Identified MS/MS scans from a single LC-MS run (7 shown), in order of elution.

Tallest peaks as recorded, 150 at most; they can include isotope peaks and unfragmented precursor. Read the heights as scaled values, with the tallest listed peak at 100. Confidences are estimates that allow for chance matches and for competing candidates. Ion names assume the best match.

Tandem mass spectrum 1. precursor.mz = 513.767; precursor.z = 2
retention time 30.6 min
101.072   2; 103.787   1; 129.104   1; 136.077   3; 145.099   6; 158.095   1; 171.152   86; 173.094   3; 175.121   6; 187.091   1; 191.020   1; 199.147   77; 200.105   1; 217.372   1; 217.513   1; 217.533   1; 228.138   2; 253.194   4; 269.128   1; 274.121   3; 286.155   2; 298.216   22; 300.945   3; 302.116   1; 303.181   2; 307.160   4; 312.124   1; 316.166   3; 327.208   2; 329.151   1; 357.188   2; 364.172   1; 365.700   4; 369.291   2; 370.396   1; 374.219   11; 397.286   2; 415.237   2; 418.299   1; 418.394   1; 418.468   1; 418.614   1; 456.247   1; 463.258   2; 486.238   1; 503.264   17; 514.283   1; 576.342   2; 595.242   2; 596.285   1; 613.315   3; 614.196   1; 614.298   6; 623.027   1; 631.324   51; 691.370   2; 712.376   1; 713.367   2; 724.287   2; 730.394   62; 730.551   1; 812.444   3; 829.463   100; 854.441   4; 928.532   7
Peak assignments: 463.258 [y4], 576.342 [y5], 691.370 [y6], 854.441 [y7], 173.094 [b2], 129.104 [y1-18], 145.099 [a2], 101.072 [Imm-Q], 136.077 [Imm-Y]
Peptide: TAYDISTQK (90%)
PTMs: none
Monoisotopic mass: 1025.5029 Da
Source protein: Purine nucleoside phosphorylase DeoD-type (deoD, A0A7Z8CX75)
Taxon: Carnobacterium divergens
Neutral mass: 1025.519 Da
Order not shown by the fragments: T1-A2, S6-K9
Another precursor seems to contribute: VVVVQEAQR/2 at m/z 514.31, with 175.121 [y1], 199.147 [b2], 298.216 [b3], 303.181 [y2], 374.219 [y3], 397.286 [b4], 503.264 [y4], 631.324 [y5], 730.394 [y6], 829.463 [y7], 928.532 [y8]

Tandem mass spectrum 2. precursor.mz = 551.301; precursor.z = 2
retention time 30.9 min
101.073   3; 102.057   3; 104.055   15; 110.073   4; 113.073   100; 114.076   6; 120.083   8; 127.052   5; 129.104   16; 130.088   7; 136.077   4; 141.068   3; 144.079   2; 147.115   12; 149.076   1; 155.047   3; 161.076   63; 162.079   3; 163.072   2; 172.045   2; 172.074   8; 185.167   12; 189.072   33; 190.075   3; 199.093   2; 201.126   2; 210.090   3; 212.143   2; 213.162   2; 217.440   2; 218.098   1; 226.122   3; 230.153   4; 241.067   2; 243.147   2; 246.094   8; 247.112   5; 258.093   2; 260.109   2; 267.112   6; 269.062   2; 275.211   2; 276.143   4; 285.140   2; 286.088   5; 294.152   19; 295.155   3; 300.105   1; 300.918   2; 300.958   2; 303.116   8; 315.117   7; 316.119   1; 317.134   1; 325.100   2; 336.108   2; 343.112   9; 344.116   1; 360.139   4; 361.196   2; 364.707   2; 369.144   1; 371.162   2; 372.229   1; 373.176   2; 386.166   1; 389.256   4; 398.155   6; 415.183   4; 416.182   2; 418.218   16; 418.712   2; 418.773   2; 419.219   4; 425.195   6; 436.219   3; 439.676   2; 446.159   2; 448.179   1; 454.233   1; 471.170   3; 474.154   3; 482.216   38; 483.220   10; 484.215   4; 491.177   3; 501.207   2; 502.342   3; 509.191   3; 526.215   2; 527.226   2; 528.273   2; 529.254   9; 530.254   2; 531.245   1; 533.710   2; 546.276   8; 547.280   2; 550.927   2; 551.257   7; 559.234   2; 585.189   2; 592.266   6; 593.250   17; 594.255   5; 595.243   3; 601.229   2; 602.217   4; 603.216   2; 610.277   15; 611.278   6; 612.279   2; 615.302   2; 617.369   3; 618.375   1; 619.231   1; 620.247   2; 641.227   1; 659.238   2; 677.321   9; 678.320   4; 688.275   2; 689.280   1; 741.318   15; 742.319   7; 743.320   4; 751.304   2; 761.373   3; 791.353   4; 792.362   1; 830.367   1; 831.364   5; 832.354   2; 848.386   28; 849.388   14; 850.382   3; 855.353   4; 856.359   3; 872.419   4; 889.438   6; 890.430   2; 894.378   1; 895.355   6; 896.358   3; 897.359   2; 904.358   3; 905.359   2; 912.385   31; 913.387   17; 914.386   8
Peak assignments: 147.115 [y1], 761.373 [y6], 889.438 [y7], 213.162 [b2], 130.088 [y1-17], 373.176 [y3-18], 615.302 [y5-17], 436.219 [y7-18^2], 185.167 [a2]
Peptide: VIQEQIEDK (85%)
PTMs: none
Monoisotopic mass: 1100.5714 Da
Neutral mass: 1100.587 Da
Order not shown by the fragments: V1-I2, E4-D8

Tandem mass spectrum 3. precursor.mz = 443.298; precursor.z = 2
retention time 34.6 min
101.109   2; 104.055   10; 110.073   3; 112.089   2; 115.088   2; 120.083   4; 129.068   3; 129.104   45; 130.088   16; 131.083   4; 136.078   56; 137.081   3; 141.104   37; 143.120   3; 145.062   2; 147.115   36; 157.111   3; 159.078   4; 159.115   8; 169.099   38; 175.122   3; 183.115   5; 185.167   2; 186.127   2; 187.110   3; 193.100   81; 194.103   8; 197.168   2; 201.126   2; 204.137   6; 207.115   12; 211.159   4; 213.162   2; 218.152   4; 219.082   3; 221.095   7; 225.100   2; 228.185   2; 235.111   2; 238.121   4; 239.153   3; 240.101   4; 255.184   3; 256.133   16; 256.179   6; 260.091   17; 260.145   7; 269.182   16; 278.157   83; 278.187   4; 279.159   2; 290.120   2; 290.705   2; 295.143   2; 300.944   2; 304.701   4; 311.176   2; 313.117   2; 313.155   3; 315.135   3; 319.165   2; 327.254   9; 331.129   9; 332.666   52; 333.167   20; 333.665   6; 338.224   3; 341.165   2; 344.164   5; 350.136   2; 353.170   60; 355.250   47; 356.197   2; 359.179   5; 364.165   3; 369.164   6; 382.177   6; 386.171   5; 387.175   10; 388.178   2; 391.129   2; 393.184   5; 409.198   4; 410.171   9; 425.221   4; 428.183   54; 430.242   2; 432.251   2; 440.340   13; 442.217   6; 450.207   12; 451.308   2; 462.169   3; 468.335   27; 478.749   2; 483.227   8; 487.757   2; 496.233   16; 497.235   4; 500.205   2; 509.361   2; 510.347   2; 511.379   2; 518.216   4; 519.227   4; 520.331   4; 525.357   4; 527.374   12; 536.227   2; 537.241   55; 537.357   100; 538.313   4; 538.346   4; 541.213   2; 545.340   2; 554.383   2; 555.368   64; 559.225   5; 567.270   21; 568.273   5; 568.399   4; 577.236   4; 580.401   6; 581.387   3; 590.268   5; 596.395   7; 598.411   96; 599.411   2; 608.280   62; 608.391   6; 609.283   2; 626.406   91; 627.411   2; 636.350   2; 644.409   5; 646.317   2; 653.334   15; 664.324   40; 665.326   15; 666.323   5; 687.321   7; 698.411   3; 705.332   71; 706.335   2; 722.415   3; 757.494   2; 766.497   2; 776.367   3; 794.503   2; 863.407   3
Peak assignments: 147.115 [y1], 204.137 [y2], 319.165 [y3], 432.251 [y4], 545.340 [y5], 644.409 [y6], 757.494 [y7], 130.088 [y1-17], 187.110 [y2-17], 101.109 [a1]
Peptide: KIVIIDGK (90%)
PTMs: none
Monoisotopic mass: 884.5695 Da
Source protein: Cardiolipin synthase (cls, A0AAW8R9I4)
Taxon: Carnobacterium divergens
Neutral mass: 884.581 Da
Order not shown by the fragments: none

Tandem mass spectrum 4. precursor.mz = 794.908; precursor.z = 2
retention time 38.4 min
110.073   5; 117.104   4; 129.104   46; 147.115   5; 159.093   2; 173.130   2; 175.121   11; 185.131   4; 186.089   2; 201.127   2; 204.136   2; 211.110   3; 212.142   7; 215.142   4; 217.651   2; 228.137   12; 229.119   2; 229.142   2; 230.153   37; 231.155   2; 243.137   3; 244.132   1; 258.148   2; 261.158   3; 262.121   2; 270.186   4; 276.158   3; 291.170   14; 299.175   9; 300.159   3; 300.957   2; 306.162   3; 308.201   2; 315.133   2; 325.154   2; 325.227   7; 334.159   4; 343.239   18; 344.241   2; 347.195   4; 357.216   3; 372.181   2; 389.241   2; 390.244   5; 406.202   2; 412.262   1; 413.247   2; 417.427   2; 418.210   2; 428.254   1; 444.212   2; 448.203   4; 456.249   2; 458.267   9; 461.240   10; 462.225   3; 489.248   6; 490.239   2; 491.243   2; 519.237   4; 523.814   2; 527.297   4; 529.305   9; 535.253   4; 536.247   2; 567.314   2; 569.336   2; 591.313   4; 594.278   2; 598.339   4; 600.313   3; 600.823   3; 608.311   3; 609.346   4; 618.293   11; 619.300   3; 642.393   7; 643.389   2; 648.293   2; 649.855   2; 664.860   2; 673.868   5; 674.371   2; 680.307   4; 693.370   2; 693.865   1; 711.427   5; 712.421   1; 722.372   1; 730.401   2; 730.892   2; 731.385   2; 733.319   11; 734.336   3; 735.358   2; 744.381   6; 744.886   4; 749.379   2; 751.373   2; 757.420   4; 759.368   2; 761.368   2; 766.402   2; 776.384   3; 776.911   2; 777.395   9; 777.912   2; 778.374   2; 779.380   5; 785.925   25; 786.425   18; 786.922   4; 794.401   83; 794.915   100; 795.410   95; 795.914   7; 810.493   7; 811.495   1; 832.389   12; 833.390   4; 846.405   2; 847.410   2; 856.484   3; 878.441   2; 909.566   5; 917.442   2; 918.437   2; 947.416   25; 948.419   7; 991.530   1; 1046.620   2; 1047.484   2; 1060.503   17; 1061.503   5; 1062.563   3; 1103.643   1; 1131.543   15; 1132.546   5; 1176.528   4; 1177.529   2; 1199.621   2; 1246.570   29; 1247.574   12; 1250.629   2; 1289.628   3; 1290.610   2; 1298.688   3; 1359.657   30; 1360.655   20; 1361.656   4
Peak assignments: 175.121 [y1], 418.210 [y3], 489.248 [y4], 618.293 [y5], 733.319 [y6], 832.389 [y7], 947.416 [y8], 1060.503 [y9], 1131.543 [y10], 1246.570 [y11], 1359.657 [y12], 744.381 [y13^2], 230.153 [b2], 343.239 [b3], 458.267 [b4], 529.305 [b5], 642.393 [b6], 757.420 [b7], 856.484 [b8], 212.142 [b2-18], 325.227 [b3-18], 185.131 [int. AL], 201.127 [int. ID-28], 229.119 [int. ID], 300.159 [int. IDA], 315.133 [int. AQD], 357.216 [int. KID], 413.247 [int. IDAL], 428.254 [int. KIDA], 231.155 [b2 M+1], 344.241 [b3 M+1], 619.300 [y5 M+1], 744.886 [y13^2 M+1], 833.390 [y7 M+1], 948.419 [y8 M+1], 1061.503 [y9 M+1], 1132.546 [y10 M+1], 1247.574 [y11 M+1], 1360.655 [y12 M+1], 1361.656 [y12 M+2]
Peptide: TKIDALDVDEAQDR (99%)
PTMs: none
Monoisotopic mass: 1587.7740 Da
Source protein: ATP-dependent zinc metalloprotease FtsH (ftsH, A0A4R9CGJ7)
Taxon: Carnobacterium divergens
Neutral mass: 1587.801 Da
Order not shown by the fragments: Q12-D13
Another precursor seems to contribute: VQALEEANNDLENK/2 at m/z 793.90, with 147.115 [y1], 228.137 [b2], 261.158 [y2], 299.175 [b3], 412.262 [b4], 846.405 [y7], 917.442 [y8]

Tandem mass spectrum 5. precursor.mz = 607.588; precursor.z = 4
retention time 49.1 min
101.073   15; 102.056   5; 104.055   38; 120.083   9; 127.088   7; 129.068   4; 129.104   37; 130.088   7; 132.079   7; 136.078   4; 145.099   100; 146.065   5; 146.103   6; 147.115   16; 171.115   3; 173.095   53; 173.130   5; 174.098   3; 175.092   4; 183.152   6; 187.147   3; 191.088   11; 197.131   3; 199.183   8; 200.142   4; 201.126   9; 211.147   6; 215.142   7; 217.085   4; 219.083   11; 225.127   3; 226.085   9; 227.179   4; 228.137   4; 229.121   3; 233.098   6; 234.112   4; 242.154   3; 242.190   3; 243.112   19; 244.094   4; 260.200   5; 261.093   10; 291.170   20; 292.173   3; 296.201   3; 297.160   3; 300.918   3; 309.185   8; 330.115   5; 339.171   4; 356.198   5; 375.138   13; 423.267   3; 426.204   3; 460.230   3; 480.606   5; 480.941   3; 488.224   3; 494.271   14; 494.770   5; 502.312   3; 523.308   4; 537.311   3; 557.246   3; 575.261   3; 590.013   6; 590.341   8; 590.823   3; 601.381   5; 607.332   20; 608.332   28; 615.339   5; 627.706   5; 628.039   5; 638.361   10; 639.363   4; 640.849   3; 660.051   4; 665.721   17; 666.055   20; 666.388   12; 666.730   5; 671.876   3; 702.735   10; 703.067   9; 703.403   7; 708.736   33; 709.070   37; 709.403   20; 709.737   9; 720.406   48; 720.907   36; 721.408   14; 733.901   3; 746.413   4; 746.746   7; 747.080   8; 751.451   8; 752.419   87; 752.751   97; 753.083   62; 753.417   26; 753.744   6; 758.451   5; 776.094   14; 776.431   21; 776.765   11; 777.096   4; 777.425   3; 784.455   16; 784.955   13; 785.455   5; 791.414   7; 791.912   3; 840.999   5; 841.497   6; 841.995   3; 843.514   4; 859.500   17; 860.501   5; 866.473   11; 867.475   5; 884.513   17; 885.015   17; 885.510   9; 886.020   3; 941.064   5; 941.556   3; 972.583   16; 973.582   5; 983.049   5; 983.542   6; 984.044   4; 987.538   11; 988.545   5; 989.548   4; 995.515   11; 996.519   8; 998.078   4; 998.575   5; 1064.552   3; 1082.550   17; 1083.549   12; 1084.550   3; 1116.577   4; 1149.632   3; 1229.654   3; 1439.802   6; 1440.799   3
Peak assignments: 147.115 [y1], 291.170 [y3], 987.538 [y10], 494.271 [y10^2], 1116.577 [y11], 1229.654 [y12], 615.339 [y12^2], 671.876 [y13^2], 1439.802 [y14], 720.406 [y14^2], 480.606 [y14^3], 784.455 [y15^2], 523.308 [y15^3], 840.999 [y16^2], 884.513 [y17^2], 590.013 [y17^3], 941.064 [y18^2], 627.706 [y18^3], 998.078 [y19^2], 665.721 [y19^3], 708.736 [y20^3], 752.419 [y21^3], 776.094 [y22^3], 173.095 [b2], 129.104 [y1-18], 130.088 [y1-17], 145.099 [a2], 173.130 [int. LS-28], 183.152 [int. PI-28], 199.183 [int. II-28], 200.142 [int. NL-28], 201.126 [int. LS], 211.147 [int. PI], 217.085 [int. TD], 226.085 [int. EN-18], 227.179 [int. II], 228.137 [int. NL], 233.098 [int. ME-28], 242.190 [int. IK], 244.094 [int. EN], 261.093 [int. ME], 375.138 [int. MEN], 488.224 [int. MENL], 102.056 [Imm-E], 104.055 [Imm-M], 146.103 [a2 M+1], 174.098 [b2 M+1], 292.173 [y3 M+1], 480.941 [y14^3 M+1], 494.770 [y10^2 M+1], 628.039 [y18^3 M+1], 666.055 [y19^3 M+1], 666.388 [y19^3 M+2], 709.070 [y20^3 M+1], 709.403 [y20^3 M+2], 709.737 [y20^3 M+3], 720.907 [y14^2 M+1], 721.408 [y14^2 M+2], 752.751 [y21^3 M+1], 753.083 [y21^3 M+2], 753.417 [y21^3 M+3], 776.431 [y22^3 M+1], 776.765 [y22^3 M+2], 777.096 [y22^3 M+3], 784.955 [y15^2 M+1], 785.455 [y15^2 M+2], 841.497 [y16^2 M+1], 841.995 [y16^2 M+2], 885.015 [y17^2 M+1], 885.510 [y17^2 M+2], 988.545 [y10 M+1], 989.548 [y10 M+2], 998.575 [y19^2 M+1], 1440.799 [y14 M+1]
Peptide: TAMENLSIKPIIEPIRGGTDGSK (99%)
PTMs: none
Monoisotopic mass: 2426.2839 Da
Source protein: Peptidase T (pepT, A0A2R8A0R2)
Taxon: Carnobacterium divergens
Neutral mass: 2426.323 Da
Order not shown by the fragments: P14-D20, G21-S22
Another precursor seems to contribute: MSEDLTNYLK/2 at m/z 607.30, with 219.083 [b2], 260.200 [y2], 423.267 [y3], 537.311 [y4], 638.361 [y5], 866.473 [y7], 995.515 [y8], 1082.550 [y9]

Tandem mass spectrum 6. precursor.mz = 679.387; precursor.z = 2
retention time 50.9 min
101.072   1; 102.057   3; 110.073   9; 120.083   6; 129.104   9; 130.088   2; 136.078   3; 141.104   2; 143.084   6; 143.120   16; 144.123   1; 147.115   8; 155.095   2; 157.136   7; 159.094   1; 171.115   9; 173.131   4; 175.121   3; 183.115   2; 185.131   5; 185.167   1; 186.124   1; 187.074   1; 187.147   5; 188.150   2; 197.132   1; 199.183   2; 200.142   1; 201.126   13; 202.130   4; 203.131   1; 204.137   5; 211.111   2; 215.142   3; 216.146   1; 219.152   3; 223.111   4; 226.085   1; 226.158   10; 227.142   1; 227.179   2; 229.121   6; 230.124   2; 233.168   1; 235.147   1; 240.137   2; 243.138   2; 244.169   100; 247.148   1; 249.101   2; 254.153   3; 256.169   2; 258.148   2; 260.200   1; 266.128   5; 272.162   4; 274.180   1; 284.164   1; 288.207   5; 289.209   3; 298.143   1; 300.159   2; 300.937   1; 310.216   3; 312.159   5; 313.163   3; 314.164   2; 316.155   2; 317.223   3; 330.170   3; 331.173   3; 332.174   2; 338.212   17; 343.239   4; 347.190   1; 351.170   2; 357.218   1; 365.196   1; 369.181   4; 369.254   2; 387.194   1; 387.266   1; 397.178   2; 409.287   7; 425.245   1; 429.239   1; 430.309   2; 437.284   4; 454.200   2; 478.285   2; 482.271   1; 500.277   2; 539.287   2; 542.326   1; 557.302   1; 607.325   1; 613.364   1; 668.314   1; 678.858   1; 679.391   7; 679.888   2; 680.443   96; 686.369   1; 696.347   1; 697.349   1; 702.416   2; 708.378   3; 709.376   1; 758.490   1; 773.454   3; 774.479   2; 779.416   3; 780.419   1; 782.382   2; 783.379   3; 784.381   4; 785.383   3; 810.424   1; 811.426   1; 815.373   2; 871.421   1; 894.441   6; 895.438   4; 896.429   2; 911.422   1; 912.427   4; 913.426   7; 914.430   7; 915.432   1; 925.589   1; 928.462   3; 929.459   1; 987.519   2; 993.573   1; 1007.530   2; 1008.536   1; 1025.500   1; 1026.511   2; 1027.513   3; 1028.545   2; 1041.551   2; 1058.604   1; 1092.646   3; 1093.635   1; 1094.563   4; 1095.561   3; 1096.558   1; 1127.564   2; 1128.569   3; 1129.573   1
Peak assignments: 147.115 [y1], 204.137 [y2], 317.223 [y3], 430.309 [y4], 993.573 [y9], 1092.646 [y10], 266.128 [b2], 365.196 [b3], 668.314 [b6], 815.373 [b7], 928.462 [b8], 1041.551 [b9], 129.104 [y1-18], 130.088 [y1-17], 186.124 [y2-18], 249.101 [b2-17], 347.190 [b3-18], 679.391 [precursor^2], 101.072 [Imm-Q], 110.073 [Imm-H], 120.083 [Imm-F], 679.888 [precursor^2 M+1], 929.459 [b8 M+1]
Peptide: HQVSTDFLLLGK (90%)
PTMs: none
Monoisotopic mass: 1356.7402 Da
Neutral mass: 1356.759 Da
Order not shown by the fragments: H1-Q2, S4-D6

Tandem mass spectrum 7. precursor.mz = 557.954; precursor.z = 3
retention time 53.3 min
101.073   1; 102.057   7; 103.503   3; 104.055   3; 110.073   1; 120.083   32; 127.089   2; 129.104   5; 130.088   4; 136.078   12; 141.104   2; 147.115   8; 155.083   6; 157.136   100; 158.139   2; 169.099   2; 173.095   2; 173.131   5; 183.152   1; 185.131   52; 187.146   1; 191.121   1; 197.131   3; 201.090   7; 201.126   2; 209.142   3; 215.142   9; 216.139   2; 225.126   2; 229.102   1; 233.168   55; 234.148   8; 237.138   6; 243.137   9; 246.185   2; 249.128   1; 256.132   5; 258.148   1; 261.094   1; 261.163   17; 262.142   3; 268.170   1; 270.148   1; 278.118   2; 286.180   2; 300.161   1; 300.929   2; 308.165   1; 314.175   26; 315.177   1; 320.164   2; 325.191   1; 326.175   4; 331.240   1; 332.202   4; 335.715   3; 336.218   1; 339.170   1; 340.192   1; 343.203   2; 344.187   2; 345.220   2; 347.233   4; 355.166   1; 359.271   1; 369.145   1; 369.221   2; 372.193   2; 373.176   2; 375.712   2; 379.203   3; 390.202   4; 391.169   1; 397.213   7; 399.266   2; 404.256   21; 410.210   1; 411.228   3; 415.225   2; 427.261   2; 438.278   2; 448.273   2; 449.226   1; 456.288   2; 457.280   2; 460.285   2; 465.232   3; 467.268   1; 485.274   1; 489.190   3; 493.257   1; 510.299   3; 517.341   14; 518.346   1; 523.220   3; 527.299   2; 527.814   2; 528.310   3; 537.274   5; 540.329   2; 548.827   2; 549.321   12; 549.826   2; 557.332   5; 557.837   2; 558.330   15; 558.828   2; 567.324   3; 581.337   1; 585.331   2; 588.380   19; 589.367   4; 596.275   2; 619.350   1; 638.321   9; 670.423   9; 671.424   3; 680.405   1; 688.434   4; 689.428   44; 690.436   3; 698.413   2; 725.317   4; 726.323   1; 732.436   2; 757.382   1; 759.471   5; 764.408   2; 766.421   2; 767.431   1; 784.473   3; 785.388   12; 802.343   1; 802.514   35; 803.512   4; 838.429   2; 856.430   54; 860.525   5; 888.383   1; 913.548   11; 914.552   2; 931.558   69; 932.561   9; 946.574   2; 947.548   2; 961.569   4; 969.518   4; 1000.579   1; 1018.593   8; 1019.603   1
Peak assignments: 147.115 [y1], 331.240 [y3], 460.285 [y4], 670.423 [y6], 335.715 [y6^2], 784.473 [y7], 237.138 [b2], 465.232 [b4], 596.275 [b5], 725.317 [b6], 888.383 [b7], 129.104 [y1-18], 130.088 [y1-17], 209.142 [a2], 102.057 [Imm-E], 104.055 [Imm-M], 110.073 [Imm-H], 136.078 [Imm-Y], 336.218 [y6^2 M+1], 671.424 [y6 M+1], 726.323 [b6 M+1]
Peptide: HVPMMEYNPIEALK (90%)
PTMs: none
Monoisotopic mass: 1670.8160 Da
Neutral mass: 1670.840 Da
Order not shown by the fragments: H1-V2, P3-M4, P9-I10, A12-L13

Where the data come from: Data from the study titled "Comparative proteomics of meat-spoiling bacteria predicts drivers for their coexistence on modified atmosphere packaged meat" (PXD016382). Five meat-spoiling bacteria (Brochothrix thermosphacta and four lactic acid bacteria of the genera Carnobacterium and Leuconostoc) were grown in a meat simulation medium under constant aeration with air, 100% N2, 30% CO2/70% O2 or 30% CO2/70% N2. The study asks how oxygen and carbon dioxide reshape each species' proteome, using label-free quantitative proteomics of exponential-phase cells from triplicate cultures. Sample details: material: bacterial cells; medium: meat simulation medium; time: exponential growth phase. For digestion, trypsin was used. The instrument was Q Exactive HF-X, and the fragmentation method was HCD.